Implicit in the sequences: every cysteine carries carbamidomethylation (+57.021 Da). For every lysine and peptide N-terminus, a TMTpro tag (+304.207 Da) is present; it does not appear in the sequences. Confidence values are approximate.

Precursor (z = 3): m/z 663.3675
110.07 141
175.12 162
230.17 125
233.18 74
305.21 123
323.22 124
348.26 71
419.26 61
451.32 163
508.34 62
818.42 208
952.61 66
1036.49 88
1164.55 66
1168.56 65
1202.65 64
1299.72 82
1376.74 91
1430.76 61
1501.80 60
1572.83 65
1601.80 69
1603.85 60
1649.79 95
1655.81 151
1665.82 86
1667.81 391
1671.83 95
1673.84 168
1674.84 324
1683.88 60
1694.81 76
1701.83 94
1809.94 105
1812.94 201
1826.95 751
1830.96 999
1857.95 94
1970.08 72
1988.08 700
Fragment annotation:
* 175.12 = y1 +R
* 818.42 = y7
* 1036.49 = y8 +W(+31.99)
* 419.26 = b1 +N
* 952.61 = b3 +TK
* 1299.72 = b5 +W(+31.99)E
* 1430.76 = b6 +M
* 1501.80 = b7 +A
* 1572.83 = b8 +A
* 1988.08 = parent
* 305.21 = intact tag
Sequence: NTKW(+31.99)EMAAQLR
Confidence: uncertain
Other possibilities: none close
Measured neutral mass: 1987.081 Da

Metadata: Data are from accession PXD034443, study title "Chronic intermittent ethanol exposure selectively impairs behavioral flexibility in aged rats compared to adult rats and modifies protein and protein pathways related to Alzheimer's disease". The specimen is from Rattus norvegicus. Sample details: material: hippocampus; time: aged (70 weeks old at start); tmt mix: ethanol gavage and water gavage rats; fraction: 10. Digestion: trypsin. The spectra were recorded on Q Exactive HF.